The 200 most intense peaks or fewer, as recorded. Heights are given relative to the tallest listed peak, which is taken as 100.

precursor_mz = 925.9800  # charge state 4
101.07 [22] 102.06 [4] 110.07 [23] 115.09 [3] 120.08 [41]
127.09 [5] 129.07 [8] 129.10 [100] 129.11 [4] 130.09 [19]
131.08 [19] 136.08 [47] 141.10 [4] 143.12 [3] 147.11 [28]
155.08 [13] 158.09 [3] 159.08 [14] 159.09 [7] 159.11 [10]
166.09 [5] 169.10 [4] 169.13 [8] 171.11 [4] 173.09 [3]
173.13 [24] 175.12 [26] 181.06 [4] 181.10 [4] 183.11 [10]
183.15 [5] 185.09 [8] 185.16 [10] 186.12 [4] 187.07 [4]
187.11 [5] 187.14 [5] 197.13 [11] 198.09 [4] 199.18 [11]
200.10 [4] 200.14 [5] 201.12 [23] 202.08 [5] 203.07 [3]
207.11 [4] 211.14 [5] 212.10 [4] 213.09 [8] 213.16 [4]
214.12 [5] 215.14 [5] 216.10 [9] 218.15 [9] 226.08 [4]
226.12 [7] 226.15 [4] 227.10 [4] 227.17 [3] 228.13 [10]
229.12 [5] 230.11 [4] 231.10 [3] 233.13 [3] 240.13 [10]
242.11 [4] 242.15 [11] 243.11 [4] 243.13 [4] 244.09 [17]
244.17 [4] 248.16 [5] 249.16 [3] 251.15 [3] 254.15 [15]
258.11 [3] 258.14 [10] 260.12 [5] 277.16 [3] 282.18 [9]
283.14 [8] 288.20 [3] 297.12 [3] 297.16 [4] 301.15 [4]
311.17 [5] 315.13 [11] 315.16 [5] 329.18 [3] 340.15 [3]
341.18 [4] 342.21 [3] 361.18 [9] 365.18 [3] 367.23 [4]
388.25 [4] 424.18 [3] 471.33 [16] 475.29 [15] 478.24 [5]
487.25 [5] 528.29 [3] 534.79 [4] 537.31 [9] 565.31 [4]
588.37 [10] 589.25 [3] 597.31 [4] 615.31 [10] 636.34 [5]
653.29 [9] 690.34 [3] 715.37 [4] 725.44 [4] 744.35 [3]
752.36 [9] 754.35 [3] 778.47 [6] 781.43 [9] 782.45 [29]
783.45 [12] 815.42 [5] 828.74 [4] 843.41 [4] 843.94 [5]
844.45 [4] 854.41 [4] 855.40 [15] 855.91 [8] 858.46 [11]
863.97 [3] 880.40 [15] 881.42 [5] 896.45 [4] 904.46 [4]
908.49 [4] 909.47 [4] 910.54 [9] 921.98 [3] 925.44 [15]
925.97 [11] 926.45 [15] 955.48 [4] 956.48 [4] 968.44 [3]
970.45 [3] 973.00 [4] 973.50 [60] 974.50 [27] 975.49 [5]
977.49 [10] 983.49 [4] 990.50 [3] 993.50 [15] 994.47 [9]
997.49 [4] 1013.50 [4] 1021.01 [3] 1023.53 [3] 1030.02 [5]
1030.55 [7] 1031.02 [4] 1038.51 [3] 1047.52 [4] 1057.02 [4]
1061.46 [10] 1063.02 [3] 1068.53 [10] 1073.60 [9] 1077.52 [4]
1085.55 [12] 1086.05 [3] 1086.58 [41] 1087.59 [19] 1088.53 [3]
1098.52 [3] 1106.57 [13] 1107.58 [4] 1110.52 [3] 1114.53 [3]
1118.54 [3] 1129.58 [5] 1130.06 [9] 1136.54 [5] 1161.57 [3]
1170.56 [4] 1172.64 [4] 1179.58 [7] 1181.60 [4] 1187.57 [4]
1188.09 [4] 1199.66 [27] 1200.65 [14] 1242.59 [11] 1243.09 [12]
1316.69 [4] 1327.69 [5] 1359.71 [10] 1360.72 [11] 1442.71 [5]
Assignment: SATVTRLEDLLQDAQDEKEQLNEYKGHLSGLAK via the M+1 peak - 85%
Molecular formula: C158H259N45O57
Monoisotopic mass: 3698.8751 Da
Protein match: Plectin (PLEC, Q15149)
Protein positions: 891-923
Species: Homo sapiens
Observed mass: 3699.891 Da (M+1 peak)
Residues the ladder does not order: S1-A2, V4-E8, Q12-D13, A14-Q15, D16-K18, E19-L21, N22-E23, G30-L31
Fragment matches: 147.11 y1, 218.15 y2, 388.25 y4, 475.29 y5, 588.37 y6, 725.44 y7, 782.45 y8, 910.54 y9, 1073.60 y10, 537.31 y10^2, 1316.69 y12, 843.94 y15^2, 1030.02 y18^2, 1129.58 y20^2, 159.08 b2, 260.12 b3, 858.46 b8, 973.50 b9, 487.25 b9^2, 1086.58 b10, 1199.66 b11, 1161.57 b31^3, 129.10 y1-H2O, 130.09 y1-NH3, 200.14 y2-H2O, 201.12 y2-NH3, 1021.01 y18-H2O^2, 1085.55 y19-NH3^2, 1242.59 y22-NH3^2, 242.11 b3-H2O, 341.18 b4-H2O, 955.48 b9-H2O, 478.24 b9-H2O^2, 534.79 b10-H2O^2, 1063.02 b19-H2O^2, 131.08 a2, 240.13 internal LSG-H2O, 242.15 internal GLA, 258.14 internal LSG, 315.13 internal QDA, 329.18 internal SGLA, 101.07 imm(Q), 102.06 imm(E), 110.07 imm(H), 129.11 imm(R), 136.08 imm(Y), 844.45 y15^2 iso1, 956.48 b9-H2O iso1, 974.50 b9 iso1, 1086.05 y19-NH3^2 iso1, 1087.59 b10 iso1, 1243.09 y22-NH3^2 iso1

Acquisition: The specimen is from Homo sapiens. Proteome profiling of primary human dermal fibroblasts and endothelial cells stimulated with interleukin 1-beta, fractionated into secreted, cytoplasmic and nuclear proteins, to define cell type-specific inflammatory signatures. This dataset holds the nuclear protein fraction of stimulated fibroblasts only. Sample conditions: material: fibroblast cells; treatment: interleukin 1-beta; extract: nuclear protein fraction; method: data-dependent LC-MS/MS, Q Exactive, label-free. Cleavage enzyme: trypsin. Note that fragmentation was by HCD.